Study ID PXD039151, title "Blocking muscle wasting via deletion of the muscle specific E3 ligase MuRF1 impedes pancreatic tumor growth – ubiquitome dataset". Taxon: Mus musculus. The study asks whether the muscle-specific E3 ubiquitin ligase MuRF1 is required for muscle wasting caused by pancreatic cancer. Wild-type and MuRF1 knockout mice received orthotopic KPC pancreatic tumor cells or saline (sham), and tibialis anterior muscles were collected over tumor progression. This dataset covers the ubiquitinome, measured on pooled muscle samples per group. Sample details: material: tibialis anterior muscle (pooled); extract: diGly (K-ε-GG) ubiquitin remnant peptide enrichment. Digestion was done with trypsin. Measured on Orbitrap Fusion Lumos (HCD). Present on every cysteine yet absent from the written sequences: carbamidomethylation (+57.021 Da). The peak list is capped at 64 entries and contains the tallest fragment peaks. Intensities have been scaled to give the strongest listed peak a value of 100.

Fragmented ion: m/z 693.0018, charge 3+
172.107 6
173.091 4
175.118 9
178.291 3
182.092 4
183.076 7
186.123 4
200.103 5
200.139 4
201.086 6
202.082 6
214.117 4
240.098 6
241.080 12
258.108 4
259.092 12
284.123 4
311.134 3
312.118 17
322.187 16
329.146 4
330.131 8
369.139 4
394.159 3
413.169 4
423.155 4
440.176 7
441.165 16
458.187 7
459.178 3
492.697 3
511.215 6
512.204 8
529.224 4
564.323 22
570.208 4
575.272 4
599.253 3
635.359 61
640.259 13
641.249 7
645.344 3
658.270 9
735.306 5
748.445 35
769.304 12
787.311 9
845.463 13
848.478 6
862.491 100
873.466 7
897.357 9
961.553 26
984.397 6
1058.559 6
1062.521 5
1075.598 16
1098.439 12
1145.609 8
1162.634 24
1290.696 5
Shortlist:
1) QAEEAEEQSNVNLAK[+114.0429]FR, 99%
Mods: a diglycine remnant of ubiquitin on K15
Formula: C86H137N27O33
Precursor mass error: -1.8 ppm
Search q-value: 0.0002
Observed mass: 2075.984 Da
Fragment assignments: y6 (862.491) | y4 (635.359) | y5 (748.445) | y7 (961.553) | y9 (1162.634) | y3 (564.323) | b3-17 (312.118) | y8 (1075.598) | b4-17 (441.165) | y2 (322.187) | y6-17 (845.463) | b6-18 (640.259) | b7-18 (769.304) | EE-18 internal (241.080) | b10-18 (1098.439) | EE internal (259.092) | b8-18 (897.357) | b6 (658.270) | b7 (787.311) | y1 (175.118) | AEE internal (330.131) | y9-17 (1145.609) | b5-17 (512.204) | b2-17 (183.076) | b6-17 (641.249) | b4-18 (440.176) | b4 (458.187) | AE internal (201.086) | SN internal (202.082) | a2 (172.107) | EQ-18 internal (240.098) | b9-18 (984.397) | b5-18 (511.215) | y8-17 (1058.559) | y10 (1290.696) | b2 (200.103) | b3 (329.146) | AE-28 internal (173.091) | NV-28 internal (186.123) | EQ internal (258.108) | b5 (529.224) | NV internal (214.117) | b2-18 (182.092) | b3-18 (311.134)